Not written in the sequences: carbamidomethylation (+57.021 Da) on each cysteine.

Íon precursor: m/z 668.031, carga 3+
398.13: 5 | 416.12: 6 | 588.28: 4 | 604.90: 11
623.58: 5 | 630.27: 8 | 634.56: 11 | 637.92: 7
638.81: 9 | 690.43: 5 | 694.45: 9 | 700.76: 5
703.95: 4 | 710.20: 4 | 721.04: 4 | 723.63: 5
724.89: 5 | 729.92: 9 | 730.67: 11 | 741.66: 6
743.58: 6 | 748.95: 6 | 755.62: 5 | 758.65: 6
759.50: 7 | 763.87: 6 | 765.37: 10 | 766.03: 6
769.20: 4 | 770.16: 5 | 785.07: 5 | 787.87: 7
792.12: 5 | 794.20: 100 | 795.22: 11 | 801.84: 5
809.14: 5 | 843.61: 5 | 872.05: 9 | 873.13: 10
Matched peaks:
mz,ion
637.92,y13(2+)
694.45,y14(2+)
729.92,y15(2+)
765.37,y16(2+)
794.20,y17(2+)
843.61,y18(2+)
872.05,y19(2+)
416.12,b5
398.13,b5-H2O
Peptide: DGSGVGAALVSALEAKGKALTS (confidence 90%)
Formula: C85H148N24O31; Matched intensity: 45%; Protein match: Hexokinase-1 (hxk1, Q09756); Precursor neutral mass: 2001.071 Da

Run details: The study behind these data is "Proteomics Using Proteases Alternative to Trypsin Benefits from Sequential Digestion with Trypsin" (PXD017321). organism=Schizosaccharomyces pombe OY26. Sample conditions: strain: oy26; material: whole cell lysate; extract: in-gel digest with AspN. Proteins were cut into peptides with Asp-N. Spectra from LTQ Orbitrap Elite, fragmentation method CID. Fragment masses are of low resolution, good to about 0.5 m/z.